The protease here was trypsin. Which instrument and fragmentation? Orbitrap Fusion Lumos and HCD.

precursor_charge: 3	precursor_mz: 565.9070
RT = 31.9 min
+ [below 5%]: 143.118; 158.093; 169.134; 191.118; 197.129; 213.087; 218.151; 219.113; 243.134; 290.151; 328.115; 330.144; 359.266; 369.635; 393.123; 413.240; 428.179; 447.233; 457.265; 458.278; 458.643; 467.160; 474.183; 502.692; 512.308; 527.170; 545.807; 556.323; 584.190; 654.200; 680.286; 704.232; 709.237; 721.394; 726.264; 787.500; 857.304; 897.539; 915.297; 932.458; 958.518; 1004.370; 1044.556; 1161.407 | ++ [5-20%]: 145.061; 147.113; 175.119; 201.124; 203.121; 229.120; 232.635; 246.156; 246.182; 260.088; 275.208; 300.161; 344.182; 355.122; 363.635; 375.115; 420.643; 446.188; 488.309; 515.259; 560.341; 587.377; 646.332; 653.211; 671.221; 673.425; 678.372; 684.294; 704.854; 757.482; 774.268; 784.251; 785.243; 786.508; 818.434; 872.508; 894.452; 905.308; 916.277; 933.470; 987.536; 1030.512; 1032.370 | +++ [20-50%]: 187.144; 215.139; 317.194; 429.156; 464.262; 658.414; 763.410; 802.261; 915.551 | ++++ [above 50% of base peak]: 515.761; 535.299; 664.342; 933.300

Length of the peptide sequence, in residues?
Peptide length = 15 residues.

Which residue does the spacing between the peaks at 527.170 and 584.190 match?
Spacing 57.020 -> glycine (G), residue mass 57.021.

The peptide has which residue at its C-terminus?
Arginine, R.

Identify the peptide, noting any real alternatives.
NDC[Carbamidomethyl]HGSMMVEAFAAR
Conf.: 99%

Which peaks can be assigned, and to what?
175.119 is y1; 246.156 is y2; 317.194 is y3; 464.262 is y4; 232.635 is y4 2+; 535.299 is y5; 664.342 is y6; 763.410 is y7; 894.452 is y8; 527.170 is b4; 584.190 is b5; 671.221 is b6; 802.261 is b7; 933.300 is b8; 1032.370 is b9; 1161.407 is b10; 158.093 is y1-NH3; 447.233 is y4-NH3; 646.332 is y6-H2O; 653.211 is b6-H2O; 654.200 is b6-NH3; 784.251 is b7-H2O; 785.243 is b7-NH3; 393.123 is b7-NH3 2+; 915.297 is b8-H2O; 916.277 is b8-NH3; 458.643 is b8-NH3 2+; 774.268 is a7; 905.308 is a8; 1004.370 is a9; 191.118 is internal-AF-CO; 201.124 is internal-VE-CO; 219.113 is internal-AF; 229.120 is internal-VE; 290.151 is internal-AFA
Probably co-isolated: SGDDVAVELVK [z=2] - 145.061 is b2; 147.113 is y1; 246.182 is y2; 260.088 is b3; 359.266 is y3; 375.115 is b4; 474.183 is b5; 488.309 is y4; 587.377 is y5; 658.414 is y6; 757.482 is y7; 872.508 is y8; 987.536 is y9; 1044.556 is y10